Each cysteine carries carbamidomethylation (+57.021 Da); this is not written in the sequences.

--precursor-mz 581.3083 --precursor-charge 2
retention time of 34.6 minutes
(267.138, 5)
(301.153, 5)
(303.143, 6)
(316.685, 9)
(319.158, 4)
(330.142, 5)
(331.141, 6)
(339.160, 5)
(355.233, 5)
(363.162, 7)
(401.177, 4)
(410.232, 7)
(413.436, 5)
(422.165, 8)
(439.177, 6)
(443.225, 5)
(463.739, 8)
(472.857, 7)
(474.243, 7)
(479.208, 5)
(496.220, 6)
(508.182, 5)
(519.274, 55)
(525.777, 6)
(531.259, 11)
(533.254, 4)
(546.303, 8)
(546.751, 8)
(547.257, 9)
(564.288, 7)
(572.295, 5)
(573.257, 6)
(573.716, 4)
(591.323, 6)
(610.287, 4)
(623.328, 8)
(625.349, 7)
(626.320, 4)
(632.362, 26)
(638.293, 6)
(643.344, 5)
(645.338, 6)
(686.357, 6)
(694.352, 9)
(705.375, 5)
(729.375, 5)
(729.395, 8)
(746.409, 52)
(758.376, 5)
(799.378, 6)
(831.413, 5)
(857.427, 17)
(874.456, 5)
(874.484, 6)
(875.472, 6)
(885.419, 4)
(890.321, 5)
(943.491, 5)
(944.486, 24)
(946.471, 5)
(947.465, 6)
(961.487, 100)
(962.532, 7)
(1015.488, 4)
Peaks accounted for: 961.487 = y9 | 519.274 = y5 | 746.409 = y7 | 632.362 = y6 | 944.486 = y9-NH3 | 857.427 = y8-NH3 | 316.685 = y6++ | 729.375 = y7-NH3 | 572.295 = parent-H2O++ | 643.344 = b6 | 301.153 = y3-H2O | 943.491 = y9-H2O | 443.225 = int. ISQN | 874.456 = y8 | 1015.488 = b10 | 626.320 = b6-NH3 | 319.158 = y3
Best match: SISQNISIDGK
Certainty: very strong, 99%
Elemental formula: C48H84N14O19 | Mass error: -1.4 ppm | Matched intensity: 53% | Cleavages seen: 7 of 10 | Neutral mass: 1160.602 Da | Residues whose order the peaks leave open: S1-I2, S7-I8, D9-G10

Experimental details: Sampled organism(s): Flavobacterium johnsoniae. Recorded for this sample: medium: CYE medium. Peptides were generated by digestion with trypsin. The measurements were made on timsTOF Pro.